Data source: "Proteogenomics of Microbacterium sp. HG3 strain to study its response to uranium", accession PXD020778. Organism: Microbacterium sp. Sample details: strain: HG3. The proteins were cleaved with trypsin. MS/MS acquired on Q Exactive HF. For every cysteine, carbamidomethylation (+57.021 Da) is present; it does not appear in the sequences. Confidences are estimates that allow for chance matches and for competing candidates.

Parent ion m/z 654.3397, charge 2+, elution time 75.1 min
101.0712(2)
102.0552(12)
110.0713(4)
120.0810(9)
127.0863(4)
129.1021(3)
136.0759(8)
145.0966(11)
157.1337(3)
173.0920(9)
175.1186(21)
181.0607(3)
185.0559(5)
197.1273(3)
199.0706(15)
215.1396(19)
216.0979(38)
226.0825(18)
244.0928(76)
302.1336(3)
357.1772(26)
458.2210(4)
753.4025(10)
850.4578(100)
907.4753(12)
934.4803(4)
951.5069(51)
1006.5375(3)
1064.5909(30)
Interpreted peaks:
y1 +R	175.12
y6	753.40
y7 +P	850.46
y8 +T	951.51
y9 +I	1064.59
b2 +NE	244.09
b3 +I	357.18
b4 +T	458.22
y8-NH3	934.48
b2-H2O	226.08
a2	216.10
internal-IT-H2O	197.13
internal-IT	215.14
Imm-E	102.06
Imm-F	120.08
Candidate peptides:
1) NEITPGNFIFR	99%
Molecular formula: C60H90N16O17
Calculated mass: 1306.6670 Da
Precursor mass error: -1.6 ppm
Share of listed intensity explained: 83%
Neutral mass: 1306.665 Da